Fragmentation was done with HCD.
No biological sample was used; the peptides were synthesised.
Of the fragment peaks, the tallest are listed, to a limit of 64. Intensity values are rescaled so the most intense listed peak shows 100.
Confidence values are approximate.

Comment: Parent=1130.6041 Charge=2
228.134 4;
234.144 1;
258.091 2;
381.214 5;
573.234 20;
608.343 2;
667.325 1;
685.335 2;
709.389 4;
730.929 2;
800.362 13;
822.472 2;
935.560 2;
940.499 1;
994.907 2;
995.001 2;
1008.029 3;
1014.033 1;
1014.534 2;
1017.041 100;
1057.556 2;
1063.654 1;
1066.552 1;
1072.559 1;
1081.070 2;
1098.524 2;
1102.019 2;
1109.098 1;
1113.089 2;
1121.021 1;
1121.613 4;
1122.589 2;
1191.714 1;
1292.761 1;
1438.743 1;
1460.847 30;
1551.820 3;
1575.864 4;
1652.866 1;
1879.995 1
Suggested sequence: VQPC[Carbamidomethyl]SLDPATQKLITNIFSK (99%)
Chemical formula: C100H166N26O31S
Mass error: +0.2 ppm
Explained intensity: 91%
Residues the ladder does not order: P3-L6, P8-A9, N16-I17
Marked peaks:
  228.134 b2+
  234.144 y2+
  258.091 internal PC[Carbamidomethyl]
  381.214 y3+
  573.234 internal PC[Carbamidomethyl]SLD
  608.343 y5+
  667.325 b6-H2O+
  685.335 b6+
  709.389 y6+
  730.929 y13++
  800.362 b7+
  822.472 y7+
  935.560 y8+
  940.499 b17++
  1008.029 y18-H2O++
  1014.033 b18++
  1014.534 b18++ isotope
  1017.041 y18++
  1057.556 b19++
  1063.654 y9+
  1072.559 y19-NH3++
  1081.070 y19++
  1191.714 y10+
  1292.761 y11+
  1438.743 b13+
  1460.847 y13+
  1551.820 b14+
  1575.864 y14+
  1652.866 b15+
  1879.995 b17+